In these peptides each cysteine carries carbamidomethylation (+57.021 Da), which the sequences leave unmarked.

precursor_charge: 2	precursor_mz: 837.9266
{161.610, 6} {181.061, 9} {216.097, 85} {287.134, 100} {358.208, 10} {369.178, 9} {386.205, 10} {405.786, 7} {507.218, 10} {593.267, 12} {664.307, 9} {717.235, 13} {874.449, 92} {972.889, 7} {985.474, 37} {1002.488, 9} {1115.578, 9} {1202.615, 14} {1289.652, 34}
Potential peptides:
1) SQAVSSIQPLATCNAK 0.99
Modified residues: only the fixed ones; Chemical formula: C69H119N21O25S; Theoretical neutral mass: 1673.8407 Da; Explained intensity: 89%; Bonds covered: 9 of 15; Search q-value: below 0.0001; Protein match: Solute carrier organic anion transporter family member (TRIADDRAFT_1068, B3RLL1)
Identified fragments: b2 (216.097), b3 (287.134), a4 (358.208), b4-NH3 (369.178), b4 (386.205), y5 (593.267), y6 (664.307), y8 (874.449), y9-NH3 (985.474), y9 (1002.488), y10 (1115.578), y11 (1202.615), y12 (1289.652)

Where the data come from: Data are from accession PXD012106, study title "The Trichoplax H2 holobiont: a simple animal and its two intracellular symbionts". Species: Trichoplax sp. H2. The sample: material: whole animals. Digest: trypsin. Precursors were fragmented using HCD; instrument: Q Exactive.